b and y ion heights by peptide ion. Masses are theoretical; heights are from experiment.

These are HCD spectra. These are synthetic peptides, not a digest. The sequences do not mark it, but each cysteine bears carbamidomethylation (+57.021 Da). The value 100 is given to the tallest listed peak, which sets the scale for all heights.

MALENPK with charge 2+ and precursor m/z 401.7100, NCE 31
147.113 20 y1
203.085 24 b2
244.166 100 y2
300.671 1 y5²⁺
316.169 1 b3
358.208 35 y3
487.251 28 y4
600.335 70 y5
671.372 96 y6

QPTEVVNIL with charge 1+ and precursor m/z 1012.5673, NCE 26
555.277 71 b5
654.346 90 b6
768.389 69 b7
881.473 100 b8

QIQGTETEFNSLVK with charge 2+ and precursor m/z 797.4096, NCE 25
147.113 45 y1
242.150 51 b2
246.181 39 y2
359.265 16 y3
370.208 24 b3
427.230 5 b4
446.297 14 y4
528.278 6 b5
560.340 18 y5
657.320 11 b6
676.838 49 y12²⁺
707.409 22 y6
733.380 5 y13²⁺
836.451 26 y7
937.499 52 y8
1066.542 57 y9
1167.589 23 y10
1224.611 100 y11
1352.669 56 y12

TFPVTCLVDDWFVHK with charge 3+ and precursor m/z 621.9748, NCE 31
147.113 19 y1
249.123 63 b2
284.172 77 y2
358.698 10 y5²⁺
383.240 27 y3
416.211 7 y6²⁺
473.725 12 y7²⁺
530.309 37 y4
579.801 3 y9²⁺
659.816 13 y10²⁺
710.340 54 y11²⁺
716.388 38 y5
759.874 10 y12²⁺
808.401 87 y13²⁺
831.415 38 y6
946.442 100 y7
1045.510 66 y8
1158.594 35 y9
1318.625 17 y10
1419.673 40 y11
1518.741 5 y12

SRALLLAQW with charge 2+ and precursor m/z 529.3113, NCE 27
205.097 74 y1
244.140 2 b2
327.719 9 b6²⁺
333.156 21 y2
363.237 20 b7²⁺
404.193 7 y3
427.266 2 b8²⁺
428.262 9 b4
517.277 3 y4
541.346 35 b5
630.361 1 y5
654.430 82 b6
725.467 76 b7
853.525 100 b8

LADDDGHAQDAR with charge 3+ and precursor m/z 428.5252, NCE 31
175.119 17 y1
185.128 18 b2
246.156 100 y2
349.172 20 y6²⁺
361.183 8 y3
377.683 18 y7²⁺
435.197 22 y8²⁺
489.242 21 y4
492.710 25 y9²⁺
550.224 58 y10²⁺
555.228 3 b11²⁺
560.279 49 y5
585.742 57 y11²⁺
697.338 10 y6
754.359 11 y7
869.386 6 y8
984.413 3 y9

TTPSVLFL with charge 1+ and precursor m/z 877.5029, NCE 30
203.103 23 b2
279.170 33 y2
300.155 4 b3
387.187 16 b4
392.254 9 y3
486.256 31 b5
491.323 5 y4
599.340 31 b6
675.408 100 y6
746.408 9 b7

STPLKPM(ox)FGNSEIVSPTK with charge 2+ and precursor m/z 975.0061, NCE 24
345.213 1 y3
399.224 2 b4
432.245 2 y4
775.898 2 y14²⁺
880.966 6 y16²⁺
975.497 100 b9
1422.693 7 y13

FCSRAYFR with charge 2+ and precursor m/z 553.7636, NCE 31
175.119 100 y1
308.106 33 b2
322.187 14 y2
356.698 3 y5²⁺
400.214 26 y6²⁺
466.708 4 b7²⁺
480.229 12 y7²⁺
485.251 15 y3
551.240 13 b4
556.288 40 y4
622.277 6 b5
785.340 29 b6
799.421 3 y6
932.408 37 b7

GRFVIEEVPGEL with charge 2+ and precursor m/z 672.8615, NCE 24
132.102 4 y1
261.145 2 y2
318.166 2 y3
415.219 100 y4
416.222 13 b7²⁺
465.756 2 b8²⁺
514.287 6 y5
573.351 3 b5
607.314 10 b11²⁺
702.393 3 b6
831.436 12 b7
930.504 100 b8
1213.621 4 b11

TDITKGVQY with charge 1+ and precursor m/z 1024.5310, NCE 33
217.082 28 b2
310.140 11 y2
330.166 61 b3
409.208 2 y3
431.214 81 b4
466.230 2 y4
559.309 28 b5
594.325 80 y5
616.330 100 b6
695.372 33 y6
715.398 89 b7
808.456 17 y7
843.457 26 b8
923.483 2 y8

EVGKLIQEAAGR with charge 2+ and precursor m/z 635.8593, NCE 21
229.118 4 b2
232.140 13 y2
303.178 4 y3
374.215 25 y4
414.235 22 b4
493.293 14 y9²⁺
503.257 18 y5
521.804 100 y10²⁺
527.319 25 b5
571.338 40 y11²⁺
631.316 49 y6
640.403 6 b6
744.400 57 y7
857.484 75 y8
897.504 8 b8
1039.578 4 b10
1042.600 25 y10